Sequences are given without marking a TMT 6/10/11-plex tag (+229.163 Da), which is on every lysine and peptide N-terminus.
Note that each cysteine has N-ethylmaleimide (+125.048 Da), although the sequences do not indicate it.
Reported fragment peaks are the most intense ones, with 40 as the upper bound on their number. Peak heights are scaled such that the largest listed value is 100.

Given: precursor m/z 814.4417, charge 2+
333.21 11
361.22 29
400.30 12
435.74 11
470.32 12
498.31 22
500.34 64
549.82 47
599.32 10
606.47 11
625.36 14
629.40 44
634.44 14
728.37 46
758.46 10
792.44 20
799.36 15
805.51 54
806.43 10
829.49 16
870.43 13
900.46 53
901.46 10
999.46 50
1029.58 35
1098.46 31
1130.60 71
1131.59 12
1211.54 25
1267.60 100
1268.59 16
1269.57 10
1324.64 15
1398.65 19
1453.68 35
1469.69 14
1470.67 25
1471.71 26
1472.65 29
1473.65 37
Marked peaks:
333.21,a1
361.22,b1
400.30,y3-NH3
435.74,b6^2
470.32,a2
498.31,b2
500.34,b7^2
549.82,b8^2
599.32,b3
606.47,b9^2
625.36,y11-H2O^2
629.40,y5
634.44,y11^2
728.37,b4
758.46,y6
799.36,b5
805.51,parent-H2O^2
829.49,y7
870.43,b6
900.46,y8
901.46,y8 isotope
999.46,b7
1029.58,y9
1098.46,b8
1130.60,y10
1131.59,y10 isotope
1211.54,b9
1267.60,y11
1268.59,y11 isotope
1324.64,b10
1453.68,b11
Proposed peptides:
* MHTEAAEVLLER - confident, 99%
Modified residues: only the fixed ones
Precursor error: +5.3 ppm
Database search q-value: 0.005
Species: Mus musculus
Residues the ladder does not order: none

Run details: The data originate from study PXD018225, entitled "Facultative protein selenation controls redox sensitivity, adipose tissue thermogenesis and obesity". The biological material was derived from Mus musculus. The peptides result from digestion with trypsin. Fragmentation was carried out by CID, with LTQ Orbitrap Velos as the instrument. Low-resolution MS/MS; allow 0.5 m/z on fragment masses.